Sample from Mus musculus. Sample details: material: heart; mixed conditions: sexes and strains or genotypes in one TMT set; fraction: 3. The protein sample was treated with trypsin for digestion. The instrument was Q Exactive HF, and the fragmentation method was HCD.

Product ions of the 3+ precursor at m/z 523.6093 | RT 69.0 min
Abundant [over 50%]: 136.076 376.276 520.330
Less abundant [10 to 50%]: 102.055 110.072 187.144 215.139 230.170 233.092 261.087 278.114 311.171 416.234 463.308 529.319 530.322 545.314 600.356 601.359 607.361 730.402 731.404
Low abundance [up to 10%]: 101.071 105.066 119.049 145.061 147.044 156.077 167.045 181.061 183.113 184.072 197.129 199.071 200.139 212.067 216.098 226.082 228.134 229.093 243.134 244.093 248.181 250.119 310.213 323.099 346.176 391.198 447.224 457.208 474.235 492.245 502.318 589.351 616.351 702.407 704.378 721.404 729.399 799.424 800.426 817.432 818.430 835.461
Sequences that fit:
  YNLTLENNSGSK[TMT6plex] | almost certain
PTMs: a TMT 6/10/11-plex tag on K12
Elemental formula: C64[13C]4H110N17[15N]O24
Intensity explained: 63%
Bond coverage: 8 of 11
Source protein: Titin (Ttn, A2ASS6)
Protein positions: 26965-26976
Organism: Mus musculus
Measured neutral mass: 1567.806 Da
Explained peaks: {"immonium E": 102.06, "immonium Y": 136.08, "SG internal": 145.06, "LT-CO internal": 187.14, "LT-H2O internal": 197.13, "NL-CO internal": 200.14, "LT internal": 215.14, "EN-CO internal": 216.10, "EN-H2O internal": 226.08, "NL internal": 228.13, "NN internal": 229.09, "tag ion": 230.17, "LE internal": 243.13, "EN internal": 244.09, "a2": 250.12, "b2-NH3": 261.09, "b2": 278.11, "y1": 376.28, "b3": 391.20, "y2": 463.31, "b4-H2O": 474.24, "b4": 492.25, "y3-H2O": 502.32, "y3": 520.33, "y4-H2O": 589.35, "y4": 607.36, "y5-NH3": 704.38, "y5": 721.40, "y6-H2O": 817.43}